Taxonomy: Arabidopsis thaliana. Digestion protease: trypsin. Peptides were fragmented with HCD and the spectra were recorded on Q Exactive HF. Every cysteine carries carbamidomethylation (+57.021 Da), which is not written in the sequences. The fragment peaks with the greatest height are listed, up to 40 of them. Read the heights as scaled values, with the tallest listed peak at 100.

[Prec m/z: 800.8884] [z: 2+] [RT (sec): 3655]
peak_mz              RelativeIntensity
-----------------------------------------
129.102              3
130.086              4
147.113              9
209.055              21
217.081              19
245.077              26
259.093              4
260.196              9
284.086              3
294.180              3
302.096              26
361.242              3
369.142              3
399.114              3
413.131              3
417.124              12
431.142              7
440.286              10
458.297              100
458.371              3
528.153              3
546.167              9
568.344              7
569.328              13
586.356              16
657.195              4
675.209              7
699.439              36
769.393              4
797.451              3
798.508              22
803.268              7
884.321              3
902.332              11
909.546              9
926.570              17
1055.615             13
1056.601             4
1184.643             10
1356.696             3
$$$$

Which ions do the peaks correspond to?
[(147.11, "y1 +K"), (260.20, "y2 +I"), (361.24, "y3 +T"), (458.30, "y4 +P"), (586.36, "y5 +Q"), (699.44, "y6 +L"), (798.51, "y7 +V"), (926.57, "y8 +Q"), (1055.62, "y9 +E"), (1184.64, "y10 +E"), (1356.70, "y12 +GD"), (245.08, "b2 +DE"), (302.10, "b3 +G"), (417.12, "b4 +D"), (546.17, "b5 +E"), (675.21, "b6 +E"), (803.27, "b7 +Q"), (902.33, "b8 +V"), (129.10, "y1-H2O"), (130.09, "y1-NH3"), (440.29, "y4-H2O"), (568.34, "y5-H2O"), (569.33, "y5-NH3"), (909.55, "y8-NH3"), (284.09, "b3-H2O"), (399.11, "b4-H2O"), (528.15, "b5-H2O"), (657.20, "b6-H2O"), (884.32, "b8-H2O"), (217.08, "a2"), (259.09, "int EE"), (431.14, "int EGDE")]

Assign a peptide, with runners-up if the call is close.
DEGDEEQVLQPTIK (firm)

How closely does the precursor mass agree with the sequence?
The theoretical m/z is 800.8887, which gives an error of -0.3 ppm.

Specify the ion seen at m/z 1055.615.
m/z 1055.615 = y9; the last 9 residues (EQVLQPTIK), charge 1+.

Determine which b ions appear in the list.
b2, b3, b4, b5, b6, b7 and b8.